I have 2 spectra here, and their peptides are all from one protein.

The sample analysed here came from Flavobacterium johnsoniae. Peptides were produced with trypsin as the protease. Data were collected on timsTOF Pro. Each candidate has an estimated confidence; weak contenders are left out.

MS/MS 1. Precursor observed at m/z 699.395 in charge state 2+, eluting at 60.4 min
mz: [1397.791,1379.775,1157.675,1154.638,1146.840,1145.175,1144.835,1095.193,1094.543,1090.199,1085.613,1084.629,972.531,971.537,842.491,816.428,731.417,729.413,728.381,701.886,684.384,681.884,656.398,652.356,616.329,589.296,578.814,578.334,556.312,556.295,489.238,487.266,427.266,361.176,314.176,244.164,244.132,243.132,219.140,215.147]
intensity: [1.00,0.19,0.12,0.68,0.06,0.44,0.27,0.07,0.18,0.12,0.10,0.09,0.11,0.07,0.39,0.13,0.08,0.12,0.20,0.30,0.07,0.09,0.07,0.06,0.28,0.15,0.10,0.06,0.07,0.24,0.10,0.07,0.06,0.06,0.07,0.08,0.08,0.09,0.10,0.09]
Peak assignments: 244.16 (y2+); 616.33 (y5+); 729.41 (y6+); 842.49 (y7+); 971.54 (y8+); 1084.63 (y9+); 578.33 (y10++); 243.13 (b2+); 314.18 (b3+); 556.30 (b5+); 1154.64 (b10+); 1397.79 (parent+)
Candidates, best first:
* ELAIEILKEDPK, very strong, 99%

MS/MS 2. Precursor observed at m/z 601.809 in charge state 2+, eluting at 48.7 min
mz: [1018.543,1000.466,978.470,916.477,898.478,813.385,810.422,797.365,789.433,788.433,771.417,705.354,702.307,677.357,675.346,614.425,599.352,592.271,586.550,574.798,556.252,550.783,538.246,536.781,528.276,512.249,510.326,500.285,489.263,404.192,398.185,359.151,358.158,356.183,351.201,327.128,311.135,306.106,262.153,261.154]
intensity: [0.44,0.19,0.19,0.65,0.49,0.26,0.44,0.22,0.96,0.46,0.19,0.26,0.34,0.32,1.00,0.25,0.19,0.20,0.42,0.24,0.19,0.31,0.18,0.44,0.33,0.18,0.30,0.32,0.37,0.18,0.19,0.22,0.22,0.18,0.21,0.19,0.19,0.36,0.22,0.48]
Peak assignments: 261.15 (y2+); 489.26 (y4+); 675.35 (y5+); 788.43 (y6+); 916.48 (y7+); 528.28 (b5+); 359.15 (y3-NH3+); 771.42 (y6-NH3+); 898.48 (y7-H2O+); 810.42 (b7-NH3+)
Candidates, best first:
* NATQLWLDNK, very strong, 99%

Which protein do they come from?
Murein L,D-transpeptidase YcbB/YkuD (SAMN05444388_102545, A0A1M5JI62).

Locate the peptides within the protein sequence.
NATQLWLDNK (72-81), ELAIEILKEDPK (451-462).

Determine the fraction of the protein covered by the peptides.
22 of 523 residues; coverage 4%.